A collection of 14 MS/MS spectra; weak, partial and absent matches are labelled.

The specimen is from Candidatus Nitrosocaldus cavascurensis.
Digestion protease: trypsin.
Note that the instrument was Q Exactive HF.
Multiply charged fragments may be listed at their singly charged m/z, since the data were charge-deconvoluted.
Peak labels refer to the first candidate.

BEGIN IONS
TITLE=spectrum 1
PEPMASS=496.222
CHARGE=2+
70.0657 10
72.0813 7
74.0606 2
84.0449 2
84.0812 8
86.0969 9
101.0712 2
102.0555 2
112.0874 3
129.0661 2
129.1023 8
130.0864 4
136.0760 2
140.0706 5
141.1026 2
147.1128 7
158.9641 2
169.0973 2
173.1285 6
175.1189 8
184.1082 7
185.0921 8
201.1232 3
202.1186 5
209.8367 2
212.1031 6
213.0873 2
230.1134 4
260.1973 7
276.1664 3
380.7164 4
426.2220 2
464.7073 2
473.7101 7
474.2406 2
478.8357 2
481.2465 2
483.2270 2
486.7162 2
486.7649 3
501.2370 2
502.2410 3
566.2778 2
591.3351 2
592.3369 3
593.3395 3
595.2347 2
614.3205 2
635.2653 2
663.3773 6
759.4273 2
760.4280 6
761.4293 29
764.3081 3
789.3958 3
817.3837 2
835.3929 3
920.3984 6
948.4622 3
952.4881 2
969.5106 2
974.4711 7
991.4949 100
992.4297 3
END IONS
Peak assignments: 147.1128 is y1 +K, 635.2653 is y5, 764.3081 is y6 +E, 920.3984 is y8 +GV, 129.0661 is b2 +AG, 595.2347 is b6, 129.1023 is y1-H2O, 130.0864 is y1-NH3, 101.0712 is a2, 72.0813 is Imm-V, 84.0449 is Imm-E-H2O, 84.0812 is Imm-K-NH3, 102.0555 is Imm-E, 136.0760 is Imm-Y
Candidate: AGVESEYSK with a sodium ion in place of a proton (+21.982 Da) (unlocalised)
Confidence: tentative
Could also be: none
Measured neutral mass: 990.429 Da

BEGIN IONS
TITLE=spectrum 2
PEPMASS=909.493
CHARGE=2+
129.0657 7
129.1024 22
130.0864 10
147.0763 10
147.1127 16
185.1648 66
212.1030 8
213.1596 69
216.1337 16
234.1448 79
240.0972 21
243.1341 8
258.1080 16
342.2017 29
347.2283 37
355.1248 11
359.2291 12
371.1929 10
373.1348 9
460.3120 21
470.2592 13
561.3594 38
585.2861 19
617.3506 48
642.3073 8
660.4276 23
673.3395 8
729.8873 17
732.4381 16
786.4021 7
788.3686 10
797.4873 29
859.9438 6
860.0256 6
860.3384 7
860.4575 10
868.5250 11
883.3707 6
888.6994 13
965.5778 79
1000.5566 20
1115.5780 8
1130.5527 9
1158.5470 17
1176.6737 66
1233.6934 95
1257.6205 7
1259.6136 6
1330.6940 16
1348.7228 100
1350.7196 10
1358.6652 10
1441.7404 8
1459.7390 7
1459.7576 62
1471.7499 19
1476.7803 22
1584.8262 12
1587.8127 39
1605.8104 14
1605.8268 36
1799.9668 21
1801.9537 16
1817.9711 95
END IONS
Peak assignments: 147.1127 is y1 +K, 234.1448 is y2 +S, 347.2283 is y3 +I, 460.3120 is y4 +L, 561.3594 is y5 +T, 660.4276 is y6 +V, 797.4873 is y7 +H, 868.5250 is y8 +A, 965.5778 is y9 +P, 1176.6737 is y11 +PN, 1233.6934 is y12 +G, 617.3506 is y12(2+), 1348.7228 is y13 +N[Deamidated], 1476.7803 is y14 +Q, 1605.8268 is y15 +E, 213.1596 is b2 +VL, 342.2017 is b3 +E, 470.2592 is b4 +Q, 585.2861 is b5 +N[Deamidated], 642.3073 is b6 +G, 1158.5470 is b11, 1257.6205 is b12 +V, 1358.6652 is b13 +T, 1471.7499 is b14 +L, 1584.8262 is b15 +I, 129.1024 is y1-H2O, 130.0864 is y1-NH3, 216.1337 is y2-H2O, 1459.7576 is y14-NH3, 729.8873 is y14-H2O(2+), 1587.8127 is y15-H2O, 185.1648 is a2, 1130.5527 is a11, 1817.9711 is precursor, 212.1030 is internal PN, 240.0972 is internal EQ-H2O, 243.1341 is internal LE, 258.1080 is internal EQ, 355.1248 is internal EQN[Deamidated]-H2O, 371.1929 is internal LEQ, 373.1348 is internal EQN[Deamidated]
Candidate: VLEQN[Deamidated]GPNPAHVTLISK
Confidence: firm
Could also be: none
Source protein: Phosphate/phosphite/phosphonate ABC transporter, periplasmic binding protein (NCAV_0018, A0A2K5ANJ4)
Measured neutral mass: 1816.971 Da

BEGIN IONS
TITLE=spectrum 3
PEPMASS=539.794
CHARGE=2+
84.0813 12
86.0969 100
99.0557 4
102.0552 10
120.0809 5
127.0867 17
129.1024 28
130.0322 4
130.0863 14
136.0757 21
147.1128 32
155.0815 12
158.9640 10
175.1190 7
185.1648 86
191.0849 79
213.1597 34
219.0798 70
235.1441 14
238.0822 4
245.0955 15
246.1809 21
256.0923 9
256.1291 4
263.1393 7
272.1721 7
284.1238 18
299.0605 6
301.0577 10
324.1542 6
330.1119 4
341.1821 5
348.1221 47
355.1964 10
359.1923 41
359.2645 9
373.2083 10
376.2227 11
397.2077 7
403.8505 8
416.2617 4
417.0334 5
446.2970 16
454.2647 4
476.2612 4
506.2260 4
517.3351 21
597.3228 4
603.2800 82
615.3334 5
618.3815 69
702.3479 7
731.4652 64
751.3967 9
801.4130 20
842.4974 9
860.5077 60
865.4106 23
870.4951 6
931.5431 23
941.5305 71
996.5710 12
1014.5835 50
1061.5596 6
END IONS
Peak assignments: 147.1128 is y1 +K, 359.1923 is y3 +PD, 506.2260 is y4 +M[Oxidation], 603.2800 is y5 +P, 702.3479 is y6 +V, 865.4106 is y7 +Y, 213.1597 is b2 +LV, 376.2227 is b3 +Y, 129.1024 is y1-H2O, 130.0863 is y1-NH3, 341.1821 is y3-H2O, 801.4130 is y7-CH4SO, 185.1648 is a2, 84.0813 is Imm-K-NH3, 86.0969 is Imm-L/I, 136.0757 is Imm-Y
Candidate: LVYVPM[Oxidation]PDK isolated at M+1
Confidence: good
Could also be: none
Source protein: Cell division cycle protein 48 homolog AF_1297 (NCAV_1715, A0A2K5ATA1)
Measured neutral mass: 1077.573 Da (M+1 peak)

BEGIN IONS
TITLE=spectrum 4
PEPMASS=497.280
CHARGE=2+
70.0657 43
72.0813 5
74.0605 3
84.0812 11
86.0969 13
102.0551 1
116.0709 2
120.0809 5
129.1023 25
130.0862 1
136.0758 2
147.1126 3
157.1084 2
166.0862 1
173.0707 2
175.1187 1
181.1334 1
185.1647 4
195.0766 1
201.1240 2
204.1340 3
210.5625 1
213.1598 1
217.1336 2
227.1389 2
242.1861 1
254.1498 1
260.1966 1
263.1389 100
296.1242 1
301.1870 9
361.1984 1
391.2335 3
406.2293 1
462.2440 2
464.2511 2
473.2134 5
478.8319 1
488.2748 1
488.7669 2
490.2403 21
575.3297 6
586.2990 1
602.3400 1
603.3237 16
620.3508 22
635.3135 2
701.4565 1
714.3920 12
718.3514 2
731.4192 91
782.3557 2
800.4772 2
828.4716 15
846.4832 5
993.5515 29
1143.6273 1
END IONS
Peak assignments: 166.0862 is y1 +F, 263.1389 is y2 +P, 391.2335 is y3 +K, 361.1984 is b3 +RGF, 490.2403 is b4 +E, 603.3237 is b5 +I, 731.4192 is b6 +K, 828.4716 is b7 +P, 473.2134 is b4-NH3, 586.2990 is b5-NH3, 714.3920 is b6-NH3, 406.2293 is b7-NH3(2+), 462.2440 is a4, 575.3297 is a5, 800.4772 is a7, 488.2748 is precursor-H2O(2+), 488.7669 is precursor-NH3(2+), 993.5515 is precursor, 242.1861 is internal IK, 70.0657 is Imm-P, 84.0812 is Imm-K-NH3, 86.0969 is Imm-L/I, 102.0551 is Imm-E, 120.0809 is Imm-F
Candidate: RGFEIKPF
Confidence: firm
Could also be: none
Source protein: Putative peptidase M50 (NCAV_0031, A0A2K5ANL1)
Measured neutral mass: 992.545 Da

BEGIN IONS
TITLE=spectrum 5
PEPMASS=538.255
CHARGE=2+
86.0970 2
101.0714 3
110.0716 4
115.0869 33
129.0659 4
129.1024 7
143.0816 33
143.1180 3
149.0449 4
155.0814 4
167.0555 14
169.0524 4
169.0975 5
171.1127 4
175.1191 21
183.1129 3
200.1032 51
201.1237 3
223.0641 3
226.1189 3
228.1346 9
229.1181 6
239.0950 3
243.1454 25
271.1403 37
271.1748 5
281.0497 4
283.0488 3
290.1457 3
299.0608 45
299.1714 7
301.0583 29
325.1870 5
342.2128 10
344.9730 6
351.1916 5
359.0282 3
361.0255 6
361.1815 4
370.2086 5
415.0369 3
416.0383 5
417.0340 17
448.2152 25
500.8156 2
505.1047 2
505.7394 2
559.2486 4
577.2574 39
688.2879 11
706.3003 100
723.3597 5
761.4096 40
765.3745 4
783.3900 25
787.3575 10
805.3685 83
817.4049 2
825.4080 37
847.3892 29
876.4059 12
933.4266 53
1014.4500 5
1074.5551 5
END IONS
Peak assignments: 175.1191 is y1 +R, 290.1457 is y2 +D, 361.1815 is y3 +A, 448.2152 is y4 +S, 577.2574 is y5 +E, 706.3003 is y6 +E, 805.3685 is y7 +V, 876.4059 is y8 +A, 933.4266 is y9 +G, 143.0816 is b2 +AA, 200.1032 is b3 +G, 271.1403 is b4 +A, 370.2086 is b5 +V, 559.2486 is y5-H2O, 688.2879 is y6-H2O, 787.3575 is y7-H2O, 115.0869 is a2, 243.1454 is a4, 342.2128 is a5, 101.0714 is internal AG-CO, 129.0659 is internal AG, 143.1180 is internal AV-CO, 171.1127 is internal AV, 201.1237 is internal VE-CO, 228.1346 is internal GAV, 229.1181 is internal VE, 299.1714 is internal AGAV
Candidate: AAGAVEESADR
Confidence: firm
Could also be: none
Source protein: NADH-quinone oxidoreductase subunit L (nuoL, A0A2K5APA1)
Measured neutral mass: 1074.495 Da

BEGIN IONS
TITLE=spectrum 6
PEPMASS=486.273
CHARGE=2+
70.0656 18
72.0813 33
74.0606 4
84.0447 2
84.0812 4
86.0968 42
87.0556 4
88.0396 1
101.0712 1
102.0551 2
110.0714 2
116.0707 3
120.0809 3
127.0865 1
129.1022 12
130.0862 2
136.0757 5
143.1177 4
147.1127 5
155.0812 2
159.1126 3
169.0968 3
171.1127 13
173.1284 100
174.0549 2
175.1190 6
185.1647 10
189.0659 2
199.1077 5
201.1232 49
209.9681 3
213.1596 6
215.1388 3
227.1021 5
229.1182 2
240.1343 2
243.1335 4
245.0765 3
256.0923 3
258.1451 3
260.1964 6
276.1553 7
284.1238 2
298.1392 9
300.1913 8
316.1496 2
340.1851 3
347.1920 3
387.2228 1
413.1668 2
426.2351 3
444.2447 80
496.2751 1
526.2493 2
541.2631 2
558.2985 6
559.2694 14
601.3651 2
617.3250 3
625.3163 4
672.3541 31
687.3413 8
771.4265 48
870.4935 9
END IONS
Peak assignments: 147.1127 is y1 +K, 276.1553 is y2 +E, 347.1920 is y3 +A, 444.2447 is y4 +P, 559.2694 is y5 +D, 672.3541 is y6 +L, 771.4265 is y7 +V, 201.1232 is b2 +SL, 300.1913 is b3 +V, 129.1022 is y1-H2O, 130.0862 is y1-NH3, 258.1451 is y2-H2O, 426.2351 is y4-H2O, 541.2631 is y5-H2O, 173.1284 is a2, 169.0968 is internal PA, 185.1647 is internal LV-CO, 213.1596 is internal LV, 229.1182 is internal LD, 284.1238 is internal DPA, 298.1392 is internal PAE, 413.1668 is internal DPAE, 70.0656 is Imm-P, 72.0813 is Imm-V, 84.0447 is Imm-E-H2O, 84.0812 is Imm-K-NH3, 86.0968 is Imm-L/I, 88.0396 is Imm-D, 102.0551 is Imm-E
Candidate: SLVLDPAEK
Confidence: firm
Could also be: none
Source protein: Putative Surface associated S-layer protein (NCAV_0187, A0A2K5AP30)
Measured neutral mass: 970.531 Da

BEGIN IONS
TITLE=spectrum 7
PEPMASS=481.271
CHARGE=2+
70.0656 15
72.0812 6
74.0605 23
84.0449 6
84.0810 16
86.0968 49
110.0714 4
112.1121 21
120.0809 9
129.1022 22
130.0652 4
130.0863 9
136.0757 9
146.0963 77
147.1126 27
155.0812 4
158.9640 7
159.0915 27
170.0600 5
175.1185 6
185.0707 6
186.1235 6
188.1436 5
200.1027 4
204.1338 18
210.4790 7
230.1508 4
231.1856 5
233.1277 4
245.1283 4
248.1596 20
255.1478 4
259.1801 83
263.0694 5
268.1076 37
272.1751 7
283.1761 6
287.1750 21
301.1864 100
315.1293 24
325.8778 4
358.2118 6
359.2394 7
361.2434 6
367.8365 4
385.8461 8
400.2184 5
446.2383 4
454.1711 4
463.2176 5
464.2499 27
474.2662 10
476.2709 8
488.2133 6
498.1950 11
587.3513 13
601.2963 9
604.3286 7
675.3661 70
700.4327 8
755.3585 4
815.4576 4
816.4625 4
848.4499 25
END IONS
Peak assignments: 147.1126 is y1 +K, 248.1596 is y2 +T, 361.2434 is y3 +I, 476.2709 is y4 +D, 604.3286 is y5 +Q, 675.3661 is y6 +A, 287.1750 is b2 +[Delta:H(2)C(2)]-IF, 358.2118 is b3 +A, 601.2963 is b5 +QD, 129.1022 is y1-H2O, 130.0863 is y1-NH3, 230.1508 is y2-H2O, 112.1121 is a1, 259.1801 is a2, 315.1293 is internal AQD, 74.0605 is Imm-T, 84.0449 is Imm-Q-NH3, 84.0810 is Imm-K-NH3, 86.0968 is Imm-L/I, 120.0809 is Imm-F
Candidate: [Delta:H(2)C(2)]-IFAQDITK
Confidence: tentative
Could also be: none
Measured neutral mass: 960.527 Da

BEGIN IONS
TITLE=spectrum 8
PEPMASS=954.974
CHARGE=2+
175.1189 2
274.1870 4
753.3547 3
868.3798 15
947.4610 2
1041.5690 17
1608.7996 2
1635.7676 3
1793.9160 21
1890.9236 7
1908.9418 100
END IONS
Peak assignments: 175.1189 is y1 +R, 274.1870 is y2 +V, 1041.5690 is y9, 1608.7996 is y14, 1793.9160 is y16 +GK, 868.3798 is b8, 1635.7676 is b15, 1908.9418 is precursor
Candidate: DGKPYAVDPSNLNIEVR and a sodium ion in place of a proton (+21.982 Da), position not fixed by the fragments
Confidence: tentative
Could also be: none
Measured neutral mass: 1907.933 Da

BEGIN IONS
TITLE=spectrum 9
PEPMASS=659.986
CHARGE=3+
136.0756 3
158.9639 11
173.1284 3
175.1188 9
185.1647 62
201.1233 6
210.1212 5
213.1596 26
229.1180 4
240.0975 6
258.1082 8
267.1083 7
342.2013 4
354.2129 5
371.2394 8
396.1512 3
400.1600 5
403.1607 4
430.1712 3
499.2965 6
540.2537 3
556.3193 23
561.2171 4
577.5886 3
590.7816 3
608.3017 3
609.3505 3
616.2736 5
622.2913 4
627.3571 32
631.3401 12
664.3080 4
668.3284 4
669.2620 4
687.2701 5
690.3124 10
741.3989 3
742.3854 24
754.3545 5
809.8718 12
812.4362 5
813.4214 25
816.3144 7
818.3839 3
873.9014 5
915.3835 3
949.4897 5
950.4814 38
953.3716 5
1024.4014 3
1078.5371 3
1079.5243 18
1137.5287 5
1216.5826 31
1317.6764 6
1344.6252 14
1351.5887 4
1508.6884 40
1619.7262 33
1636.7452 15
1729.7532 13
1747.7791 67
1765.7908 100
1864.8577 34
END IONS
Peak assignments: 175.1188 is y1 +R, 371.2394 is y3 +PV, 499.2965 is y5 +GA, 556.3193 is y6 +G, 627.3571 is y7 +A, 742.3854 is y8 +N[Deamidated], 813.4214 is y9 +A, 950.4814 is y10 +H, 1079.5243 is y11 +E, 1216.5826 is y12 +H, 1508.6884 is y14 +YE, 1636.7452 is y15 +Q, 1765.7908 is y16 +E, 1864.8577 is y17 +V, 622.2913 is y17(3+), 213.1596 is b2 +IV, 342.2013 is b3 +E, 1351.5887 is b11, 354.2129 is y3-NH3, 664.3080 is y13-H2O(2+), 1619.7262 is y15-NH3, 809.8718 is y15-H2O(2+), 1747.7791 is y16-H2O, 185.1647 is a2, 201.1233 is internal VE-CO, 229.1180 is internal VE, 240.0975 is internal EQ-H2O, 258.1082 is internal EQ, 267.1083 is internal EH, 396.1512 is internal EHE, 430.1712 is internal YEH, 136.0756 is Imm-Y
Candidate: IVEQYEHEHAN[Deamidated]AGGAPVR
Confidence: fair
Could also be: IVEQ[Deamidated]YEHEHANAGGAPVR [speculative]
Same sequence; the site is what is uncertain.
Source protein: Proton-translocating NADH-quinone oxidoreductase, chain M (NCAV_0273, A0A2K5APB4)
Measured neutral mass: 1976.936 Da

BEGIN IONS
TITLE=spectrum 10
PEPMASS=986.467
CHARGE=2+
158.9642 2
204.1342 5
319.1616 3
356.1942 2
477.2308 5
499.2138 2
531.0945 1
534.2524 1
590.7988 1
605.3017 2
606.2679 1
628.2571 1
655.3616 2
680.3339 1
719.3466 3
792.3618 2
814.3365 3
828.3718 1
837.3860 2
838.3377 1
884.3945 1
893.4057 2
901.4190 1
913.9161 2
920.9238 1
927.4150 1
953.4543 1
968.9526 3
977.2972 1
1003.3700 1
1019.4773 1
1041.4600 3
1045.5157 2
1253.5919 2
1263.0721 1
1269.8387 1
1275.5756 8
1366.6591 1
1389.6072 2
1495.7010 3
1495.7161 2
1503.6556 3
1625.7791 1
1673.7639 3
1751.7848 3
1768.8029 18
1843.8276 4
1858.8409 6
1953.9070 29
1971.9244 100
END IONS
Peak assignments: -
Candidate: no confident match
Measured neutral mass: 1970.919 Da

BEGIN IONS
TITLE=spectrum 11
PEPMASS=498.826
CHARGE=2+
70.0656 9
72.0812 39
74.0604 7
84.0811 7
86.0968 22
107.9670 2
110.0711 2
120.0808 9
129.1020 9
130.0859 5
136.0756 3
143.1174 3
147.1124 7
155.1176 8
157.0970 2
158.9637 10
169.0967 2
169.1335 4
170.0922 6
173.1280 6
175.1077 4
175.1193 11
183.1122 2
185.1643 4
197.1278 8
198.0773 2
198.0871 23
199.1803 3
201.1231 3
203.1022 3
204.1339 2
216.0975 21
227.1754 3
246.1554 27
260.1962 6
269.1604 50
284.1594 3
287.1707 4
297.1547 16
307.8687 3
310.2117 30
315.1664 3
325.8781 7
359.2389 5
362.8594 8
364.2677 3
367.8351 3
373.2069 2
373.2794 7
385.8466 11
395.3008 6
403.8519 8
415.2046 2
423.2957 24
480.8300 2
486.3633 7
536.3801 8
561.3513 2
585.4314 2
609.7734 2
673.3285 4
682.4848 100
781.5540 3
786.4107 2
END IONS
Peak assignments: 147.1124 is y1 +K, 260.1962 is y2 +L, 373.2794 is y3 +I, 486.3633 is y4 +L, 585.4314 is y5 +V, 682.4848 is y6 +P, 781.5540 is y7 +V, 216.0975 is b3 +GGT, 315.1664 is b4 +V, 129.1020 is y1-H2O, 130.0859 is y1-NH3, 198.0871 is b3-H2O, 297.1547 is b4-H2O, 287.1707 is a4, 169.1335 is internal VP-CO, 173.1280 is internal TV-CO, 183.1122 is internal TV-H2O, 197.1278 is internal VP, 199.1803 is internal LI-CO, 201.1231 is internal TV, 227.1754 is internal LI, 310.2117 is internal PVL, 423.2957 is internal PVLI, 536.3801 is internal PVLIL, 70.0656 is Imm-P, 72.0812 is Imm-V, 74.0604 is Imm-T, 84.0811 is Imm-K-NH3, 86.0968 is Imm-L/I
Candidate: GGTVPVLILK
Confidence: firm
Could also be: none
Source protein: Thermosome subunit (ths, A0A2K5ANY4)
Measured neutral mass: 995.637 Da

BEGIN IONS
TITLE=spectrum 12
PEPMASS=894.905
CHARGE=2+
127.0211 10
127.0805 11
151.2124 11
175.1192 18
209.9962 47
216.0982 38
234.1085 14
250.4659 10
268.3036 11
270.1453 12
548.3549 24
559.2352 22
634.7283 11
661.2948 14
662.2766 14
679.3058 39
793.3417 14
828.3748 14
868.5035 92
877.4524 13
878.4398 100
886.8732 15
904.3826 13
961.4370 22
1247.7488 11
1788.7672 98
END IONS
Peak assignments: 234.1085 is y2 +TN, 679.3058 is y6, 793.3417 is y7 +N, 961.4370 is y9 +PA, 216.0982 is b2 +TN, 559.2352 is b5 +VDE, 828.3748 is b8 +PAT, 661.2948 is y6-H2O, 662.2766 is y6-NH3, 270.1453 is internal PAT
Candidate: TNVDEPATPANPFSNTN
Confidence: good
Could also be: none
Source protein: Putative Surface associated S-layer protein (NCAV_0187, A0A2K5AP30)
Measured neutral mass: 1787.795 Da

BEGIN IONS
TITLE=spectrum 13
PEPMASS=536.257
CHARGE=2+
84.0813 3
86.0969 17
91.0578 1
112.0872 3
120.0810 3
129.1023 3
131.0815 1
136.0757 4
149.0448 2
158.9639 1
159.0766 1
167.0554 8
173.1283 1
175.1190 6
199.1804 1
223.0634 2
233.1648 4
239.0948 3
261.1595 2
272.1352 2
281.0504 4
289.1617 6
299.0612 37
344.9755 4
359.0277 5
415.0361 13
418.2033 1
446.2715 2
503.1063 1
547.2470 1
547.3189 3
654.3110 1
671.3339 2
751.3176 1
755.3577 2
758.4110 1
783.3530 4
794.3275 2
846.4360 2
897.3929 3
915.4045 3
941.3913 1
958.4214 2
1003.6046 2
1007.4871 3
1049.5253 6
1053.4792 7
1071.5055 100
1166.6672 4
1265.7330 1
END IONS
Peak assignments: 175.1190 is y1 +R, 289.1617 is y2 +N, 418.2033 is y3 +E, 547.2470 is y4 +E, 958.4214 is y7 +FLE[Cation:Na], 261.1595 is b2 +LF, 654.3110 is b5 +LE[Cation:Na]E, 783.3530 is b6 +E, 897.3929 is b7 +N, 272.1352 is y2-NH3, 794.3275 is y6-NH3, 941.3913 is y7-NH3, 233.1648 is a2, 755.3577 is a6, 1071.5055 is precursor, 86.0969 is Imm-L/I, 112.0872 is Imm-R-NH3, 120.0810 is Imm-F
Candidate: LFLEEENR with a sodium ion in place of a proton (+21.982 Da) (unlocalised)
Confidence: fair
Could also be: none
Measured neutral mass: 1070.499 Da

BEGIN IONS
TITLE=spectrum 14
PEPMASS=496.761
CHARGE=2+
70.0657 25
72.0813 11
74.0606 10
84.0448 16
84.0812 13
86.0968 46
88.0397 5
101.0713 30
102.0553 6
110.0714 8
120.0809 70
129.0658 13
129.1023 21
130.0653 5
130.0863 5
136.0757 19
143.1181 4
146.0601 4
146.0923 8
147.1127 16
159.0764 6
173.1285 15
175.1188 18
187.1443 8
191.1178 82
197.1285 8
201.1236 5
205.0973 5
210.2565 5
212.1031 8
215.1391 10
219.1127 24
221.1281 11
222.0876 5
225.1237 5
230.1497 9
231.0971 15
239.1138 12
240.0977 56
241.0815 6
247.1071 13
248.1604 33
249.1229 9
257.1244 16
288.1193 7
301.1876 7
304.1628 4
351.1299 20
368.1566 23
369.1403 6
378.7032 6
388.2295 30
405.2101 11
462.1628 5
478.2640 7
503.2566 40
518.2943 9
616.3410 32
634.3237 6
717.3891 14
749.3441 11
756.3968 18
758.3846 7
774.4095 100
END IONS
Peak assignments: 175.1188 is y1 +R, 388.2295 is y4 +AAA, 503.2566 is y5 +D, 616.3410 is y6 +L, 717.3891 is y7 +T, 774.4095 is y8 +G, 219.1127 is b2 +AF, 756.3968 is y8-H2O, 378.7032 is y8-H2O(2+), 191.1178 is a2, 159.0764 is internal GT, 187.1443 is internal TL-CO, 197.1285 is internal TL-H2O, 205.0973 is internal FG, 215.1391 is internal TL, 74.0606 is Imm-T, 86.0968 is Imm-L/I, 88.0397 is Imm-D, 120.0809 is Imm-F
Candidate: AFGTLDAAAR
Confidence: firm
Could also be: none
Source protein: Putative Surface associated S-layer protein (NCAV_0187, A0A2K5AP30)
Measured neutral mass: 991.507 Da